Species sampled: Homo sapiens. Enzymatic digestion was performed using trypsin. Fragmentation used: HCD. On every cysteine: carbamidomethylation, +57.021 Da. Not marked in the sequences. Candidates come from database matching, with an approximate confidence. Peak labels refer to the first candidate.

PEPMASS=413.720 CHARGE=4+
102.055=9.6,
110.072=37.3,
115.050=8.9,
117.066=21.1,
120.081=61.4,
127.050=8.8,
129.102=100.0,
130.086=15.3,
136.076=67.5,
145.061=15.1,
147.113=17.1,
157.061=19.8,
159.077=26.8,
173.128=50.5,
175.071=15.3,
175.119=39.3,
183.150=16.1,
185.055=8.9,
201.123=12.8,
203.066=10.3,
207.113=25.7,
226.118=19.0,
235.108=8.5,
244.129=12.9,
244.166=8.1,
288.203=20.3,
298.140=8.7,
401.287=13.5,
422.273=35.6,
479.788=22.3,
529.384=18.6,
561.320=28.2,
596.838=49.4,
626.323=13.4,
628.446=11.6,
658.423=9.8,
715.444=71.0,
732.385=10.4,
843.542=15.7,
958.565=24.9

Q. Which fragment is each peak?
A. y1 = 175.119, y2 = 288.203, y3 = 401.287, y4 = 529.384, y5 = 658.423, y6 = 715.444, y7 = 843.542, y7²⁺ = 422.273, y8 = 958.565, y8²⁺ = 479.788, y9²⁺ = 561.320, y10²⁺ = 596.838, b2 = 145.061, b2-H2O = 127.050, a2 = 117.066, internal SI-CO = 173.128, internal SD-CO = 175.071, internal SD-H2O = 185.055, internal SI = 201.123, internal SD = 203.066, internal AY-CO = 207.113, internal AY = 235.108, internal DK = 244.129, imm. E = 102.055, imm. Y = 136.076

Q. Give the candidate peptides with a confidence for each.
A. GSDSIAYDKGEKLLR
Match probability: 99%
Could also be: none